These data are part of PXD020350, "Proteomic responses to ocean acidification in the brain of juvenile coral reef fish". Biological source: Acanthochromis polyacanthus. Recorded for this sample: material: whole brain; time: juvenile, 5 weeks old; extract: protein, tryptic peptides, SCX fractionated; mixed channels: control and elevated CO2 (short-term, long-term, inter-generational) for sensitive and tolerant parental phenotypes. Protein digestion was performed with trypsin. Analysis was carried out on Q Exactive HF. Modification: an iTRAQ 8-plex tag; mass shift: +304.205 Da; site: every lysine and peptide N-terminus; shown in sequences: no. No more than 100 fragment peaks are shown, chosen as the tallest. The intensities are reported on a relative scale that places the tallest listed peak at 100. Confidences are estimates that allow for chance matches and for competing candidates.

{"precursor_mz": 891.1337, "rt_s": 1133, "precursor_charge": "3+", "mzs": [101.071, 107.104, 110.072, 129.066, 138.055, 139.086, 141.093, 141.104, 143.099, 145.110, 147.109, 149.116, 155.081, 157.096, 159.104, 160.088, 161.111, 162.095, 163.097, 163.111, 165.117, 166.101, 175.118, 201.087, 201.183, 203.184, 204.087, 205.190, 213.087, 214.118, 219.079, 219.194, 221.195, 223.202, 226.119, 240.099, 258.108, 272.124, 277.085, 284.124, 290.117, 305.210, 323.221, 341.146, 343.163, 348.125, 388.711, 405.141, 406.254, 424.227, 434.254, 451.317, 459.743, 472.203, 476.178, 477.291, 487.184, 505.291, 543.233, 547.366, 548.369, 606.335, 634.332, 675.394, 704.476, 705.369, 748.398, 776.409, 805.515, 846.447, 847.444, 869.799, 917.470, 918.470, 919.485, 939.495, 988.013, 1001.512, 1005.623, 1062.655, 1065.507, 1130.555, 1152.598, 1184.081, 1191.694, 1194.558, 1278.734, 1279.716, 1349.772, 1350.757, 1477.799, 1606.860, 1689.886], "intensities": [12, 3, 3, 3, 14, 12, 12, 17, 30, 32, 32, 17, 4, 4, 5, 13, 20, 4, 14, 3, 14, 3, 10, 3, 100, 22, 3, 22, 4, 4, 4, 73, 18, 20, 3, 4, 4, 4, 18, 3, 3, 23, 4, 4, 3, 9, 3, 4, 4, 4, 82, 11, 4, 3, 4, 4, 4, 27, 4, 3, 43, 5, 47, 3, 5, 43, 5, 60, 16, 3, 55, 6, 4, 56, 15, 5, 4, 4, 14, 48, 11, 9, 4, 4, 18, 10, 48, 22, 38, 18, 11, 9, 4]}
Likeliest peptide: EAEAAAAM(ox)EQASEGSLTRPK, probability 99%
Modifications: oxidation on M8 | Formula: C97[13C]14H187N31[15N]2O40S | Monoisotopic mass: 2670.3744 Da | Cleavages seen: 18 of 19 | Measured neutral mass: 2670.379 Da | Residues the ladder does not order: S15-L16
Peak labels: 451.317 y1 | 548.369 y2 | 704.476 y3 | 805.515 y4 | 1005.623 y6 | 1062.655 y7 | 1191.694 y8 | 1278.734 y9 | 1349.772 y10 | 675.394 y10 2+ | 1477.799 y11 | 1606.860 y12 | 434.254 b1 | 505.291 b2 | 634.332 b3 | 705.369 b4 | 776.409 b5 | 847.444 b6 | 918.470 b7 | 1065.507 b8 | 1194.558 b9 | 939.495 y15-H2O 2+ | 1001.512 b8-CH4SO | 1130.555 b9-CH4SO | 406.254 a1 | 477.291 a2 | 606.335 a3 | 869.799 precursor-CH4SO 3+ | 201.087 internal AE | 214.118 internal AAA | 219.079 internal AM(ox) | 240.099 internal EQ-H2O | 258.108 internal EQ | 272.124 internal AEA | 277.085 internal M(ox)E | 290.117 internal AAM(ox) | 343.163 internal AEAA | 405.141 internal M(ox)EQ | 476.178 internal AM(ox)EQ | 101.071 Imm-Q | 305.210 intact tag